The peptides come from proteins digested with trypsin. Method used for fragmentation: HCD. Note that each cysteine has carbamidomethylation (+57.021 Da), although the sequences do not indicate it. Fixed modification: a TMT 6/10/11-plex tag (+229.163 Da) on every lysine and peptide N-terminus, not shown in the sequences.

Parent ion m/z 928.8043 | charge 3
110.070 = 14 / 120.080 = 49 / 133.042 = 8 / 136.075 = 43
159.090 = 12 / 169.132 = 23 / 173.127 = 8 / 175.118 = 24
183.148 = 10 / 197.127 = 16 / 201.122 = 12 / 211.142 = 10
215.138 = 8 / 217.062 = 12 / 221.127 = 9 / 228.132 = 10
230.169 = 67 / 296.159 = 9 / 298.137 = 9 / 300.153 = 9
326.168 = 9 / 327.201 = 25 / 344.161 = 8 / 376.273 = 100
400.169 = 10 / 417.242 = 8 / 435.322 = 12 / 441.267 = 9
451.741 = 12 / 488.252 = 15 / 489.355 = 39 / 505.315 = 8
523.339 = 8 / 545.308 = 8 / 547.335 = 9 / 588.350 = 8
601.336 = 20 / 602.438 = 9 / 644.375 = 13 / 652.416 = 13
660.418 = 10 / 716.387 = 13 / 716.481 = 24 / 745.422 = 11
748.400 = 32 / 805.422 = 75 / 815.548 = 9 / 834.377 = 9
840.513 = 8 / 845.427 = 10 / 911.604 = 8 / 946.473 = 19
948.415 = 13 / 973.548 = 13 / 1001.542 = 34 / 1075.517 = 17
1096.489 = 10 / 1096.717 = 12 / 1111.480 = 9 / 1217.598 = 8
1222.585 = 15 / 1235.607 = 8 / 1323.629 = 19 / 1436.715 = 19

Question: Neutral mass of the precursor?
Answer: 2783.391 Da, where the mass equals 3 times (m/z − 1.00728).

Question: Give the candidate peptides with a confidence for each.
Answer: EEIFGPVM(+15.99)SILTFETEAEVLER [99%]

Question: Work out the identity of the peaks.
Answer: 175.118 is y1+ | 417.242 is y3+ | 716.387 is y6+ | 845.427 is y7+ | 946.473 is y8+ | 1075.517 is y9+ | 1222.585 is y10+ | 1323.629 is y11+ | 1436.715 is y12+ | 488.252 is b2+ | 601.336 is b3+ | 748.400 is b4+ | 805.422 is b5+ | 1001.542 is b7+ | 1235.607 is b9+ | 1217.598 is b9-H2O+ | 973.548 is a7+ | 300.153 is int. AEV | 344.161 is int. PVM(+15.99) | 120.080 is F immonium | 230.169 is cleaved tag

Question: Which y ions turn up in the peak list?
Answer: y1, y3, y6, y7, y8, y9, y10, y11 and y12.

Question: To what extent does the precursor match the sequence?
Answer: By calculation the m/z is 928.8120, which means an error of -8.3 ppm.